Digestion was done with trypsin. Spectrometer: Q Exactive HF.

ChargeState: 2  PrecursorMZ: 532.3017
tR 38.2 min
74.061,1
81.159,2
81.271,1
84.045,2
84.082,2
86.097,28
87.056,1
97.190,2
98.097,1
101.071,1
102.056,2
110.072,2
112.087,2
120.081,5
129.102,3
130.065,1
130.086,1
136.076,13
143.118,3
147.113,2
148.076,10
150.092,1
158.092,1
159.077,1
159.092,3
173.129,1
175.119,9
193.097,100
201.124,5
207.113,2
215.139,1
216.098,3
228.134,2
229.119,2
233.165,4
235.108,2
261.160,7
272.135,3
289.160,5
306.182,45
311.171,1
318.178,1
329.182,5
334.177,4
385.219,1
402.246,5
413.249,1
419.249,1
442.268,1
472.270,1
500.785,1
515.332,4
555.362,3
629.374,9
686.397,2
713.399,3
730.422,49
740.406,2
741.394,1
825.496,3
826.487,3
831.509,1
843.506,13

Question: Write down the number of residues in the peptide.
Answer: A total of 8 residues.

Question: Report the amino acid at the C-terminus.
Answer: Arginine (R)

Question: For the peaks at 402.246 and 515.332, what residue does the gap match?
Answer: The distance between the peaks is 113.086, which fits the residue mass of leucine or isoleucine (L/I), 113.084.

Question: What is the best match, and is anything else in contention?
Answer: (+57.02)-YLTNLLNR 85%; else anything else 15%

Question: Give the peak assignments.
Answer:
a1: 193.097
y6: 730.422
a2: 306.182
Imm-L/I: 86.097
Imm-Y: 136.076
y7: 843.506
y5: 629.374
y1: 175.119
y3: 402.246
y2: 289.160
int LTN: 329.182
y4: 515.332
b2: 334.177
y2-NH3: 272.135
int TN: 216.098
y6-NH3: 713.399
y7-H2O: 825.496
y7-NH3: 826.487
Imm-R-NH3: 112.087
int NL: 228.134
y1-NH3: 158.092
Imm-T: 74.061
Imm-N: 87.056
y3-NH3: 385.219
int LTNL: 442.268
int LTN-H2O: 311.171
int LT: 215.139
y7-H2O++: 413.249